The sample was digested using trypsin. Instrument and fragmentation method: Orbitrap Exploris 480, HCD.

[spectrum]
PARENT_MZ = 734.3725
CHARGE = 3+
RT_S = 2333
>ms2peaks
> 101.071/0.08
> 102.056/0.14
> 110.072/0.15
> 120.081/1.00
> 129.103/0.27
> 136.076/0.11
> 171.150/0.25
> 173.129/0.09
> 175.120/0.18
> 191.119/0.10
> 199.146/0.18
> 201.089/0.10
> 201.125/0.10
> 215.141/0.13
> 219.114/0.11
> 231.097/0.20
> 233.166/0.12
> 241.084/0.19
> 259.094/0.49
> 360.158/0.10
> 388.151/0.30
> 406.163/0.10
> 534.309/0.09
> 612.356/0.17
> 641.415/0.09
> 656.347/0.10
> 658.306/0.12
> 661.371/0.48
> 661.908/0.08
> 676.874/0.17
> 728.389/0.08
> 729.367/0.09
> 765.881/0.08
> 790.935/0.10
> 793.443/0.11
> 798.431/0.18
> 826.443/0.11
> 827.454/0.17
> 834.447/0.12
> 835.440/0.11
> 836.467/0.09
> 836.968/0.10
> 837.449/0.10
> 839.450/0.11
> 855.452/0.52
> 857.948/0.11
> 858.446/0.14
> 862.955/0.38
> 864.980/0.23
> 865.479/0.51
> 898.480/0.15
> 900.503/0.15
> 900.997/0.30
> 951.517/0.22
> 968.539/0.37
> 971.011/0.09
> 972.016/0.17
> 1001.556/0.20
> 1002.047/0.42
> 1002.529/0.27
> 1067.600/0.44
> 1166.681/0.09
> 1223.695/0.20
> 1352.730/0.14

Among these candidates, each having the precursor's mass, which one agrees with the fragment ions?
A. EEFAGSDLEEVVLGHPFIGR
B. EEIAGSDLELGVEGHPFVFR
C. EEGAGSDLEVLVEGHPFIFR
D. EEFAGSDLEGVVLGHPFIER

D, EEFAGSDLEGVVLGHPFIER. Matching the b and y ions to the spectrum gives 12 for A, 3 for B, 4 for C and 19 for D.

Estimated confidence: very strong, 99%
Peak assignments: 175.120 (y1); 661.371 (y5); 798.431 (y6); 855.452 (y7); 968.539 (y8); 1067.600 (y9); 534.309 (y9 2+); 1166.681 (y10); 1223.695 (y11); 612.356 (y11 2+); 1352.730 (y12); 676.874 (y12 2+); 790.935 (y14 2+); 834.447 (y15 2+); 862.955 (y16 2+); 898.480 (y17 2+); 972.016 (y18 2+); 259.094 (b2); 406.163 (b3); 837.449 (y7-H2O); 951.517 (y8-NH3); 241.084 (b2-H2O); 388.151 (b3-H2O); 102.056 (a1); 231.097 (a2); 171.150 (internal VV-CO); 191.119 (internal FA-CO); 199.146 (internal VV); 219.114 (internal FA); 110.072 (imm(H)); 120.081 (imm(F))